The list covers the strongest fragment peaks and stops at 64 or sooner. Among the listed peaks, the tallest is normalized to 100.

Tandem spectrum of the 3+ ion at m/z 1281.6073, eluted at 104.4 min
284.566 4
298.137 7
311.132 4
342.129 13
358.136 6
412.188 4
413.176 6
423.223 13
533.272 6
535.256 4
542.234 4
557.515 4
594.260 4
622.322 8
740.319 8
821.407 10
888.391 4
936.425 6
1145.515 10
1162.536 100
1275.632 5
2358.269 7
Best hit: AFNDAGITEFTVAEQTMLAQNDVTLPEDAQAQFEK
Est. probability: 0.60
Observed mass: 3841.800 Da
Identified fragments: y3 (423.223); y5 (622.322); y7 (821.407); y8 (936.425); y10 (1162.536); y11 (1275.632); y4-H2O (533.272); y10-NH3 (1145.515); PED internal (342.129); QND internal (358.136)

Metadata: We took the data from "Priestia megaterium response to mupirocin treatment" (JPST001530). Organism: Priestia megaterium NBRC 15308 = ATCC 14581. Sample conditions: strain: NBRC 15308 (ATCC 14581). Proteins were subjected to digestion with trypsin. Data were collected on Q Exactive.